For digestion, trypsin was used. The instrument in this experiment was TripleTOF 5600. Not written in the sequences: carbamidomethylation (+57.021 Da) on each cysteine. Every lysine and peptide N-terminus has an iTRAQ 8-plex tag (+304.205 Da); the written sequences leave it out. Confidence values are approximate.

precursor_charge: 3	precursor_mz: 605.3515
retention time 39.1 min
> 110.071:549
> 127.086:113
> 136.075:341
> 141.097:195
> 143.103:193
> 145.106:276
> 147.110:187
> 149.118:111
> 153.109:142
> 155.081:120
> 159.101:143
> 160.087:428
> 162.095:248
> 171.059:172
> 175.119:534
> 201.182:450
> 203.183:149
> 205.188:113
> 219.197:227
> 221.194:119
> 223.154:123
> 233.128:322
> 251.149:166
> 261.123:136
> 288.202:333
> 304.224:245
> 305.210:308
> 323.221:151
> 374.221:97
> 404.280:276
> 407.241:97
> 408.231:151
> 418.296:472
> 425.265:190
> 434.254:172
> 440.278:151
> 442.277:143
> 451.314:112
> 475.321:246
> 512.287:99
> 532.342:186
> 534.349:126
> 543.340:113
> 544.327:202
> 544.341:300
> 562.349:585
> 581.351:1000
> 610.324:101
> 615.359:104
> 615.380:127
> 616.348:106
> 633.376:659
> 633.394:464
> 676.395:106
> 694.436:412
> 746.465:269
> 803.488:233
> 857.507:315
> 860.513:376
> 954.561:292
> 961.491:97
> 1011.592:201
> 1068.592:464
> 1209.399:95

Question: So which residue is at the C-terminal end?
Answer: Arginine [R].

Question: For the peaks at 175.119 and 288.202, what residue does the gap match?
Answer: Between the peaks lies a gap of 113.083, matching leucine or isoleucine (L/I), for which the residue mass is 113.084.

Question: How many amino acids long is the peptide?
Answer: 15 amino acid residues.

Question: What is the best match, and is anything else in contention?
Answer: LGSALGGPYLGVHLR
Confidence: almost certain
Close rivals: none

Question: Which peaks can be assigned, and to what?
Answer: {"175.119": "y1", "288.202": "y2", "425.265": "y3", "581.351": "y5", "694.436": "y6", "857.507": "y7", "954.561": "y8", "1011.592": "y9", "1068.592": "y10", "418.296": "b1", "475.321": "b2", "562.349": "b3", "633.394": "b4", "746.465": "b5", "803.488": "b6", "860.513": "b7", "408.231": "y3-NH3", "544.341": "b3-H2O", "615.380": "b4-H2O", "534.349": "a3", "127.086": "int GP-CO", "155.081": "int GP", "223.154": "int HL-CO", "233.128": "int PY-CO", "251.149": "int HL", "261.123": "int PY", "407.241": "int LGVH", "110.071": "imm. H", "136.075": "imm. Y", "305.210": "whole tag"}

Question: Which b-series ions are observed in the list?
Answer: b1, b2, b3, b4, b5, b6 and b7.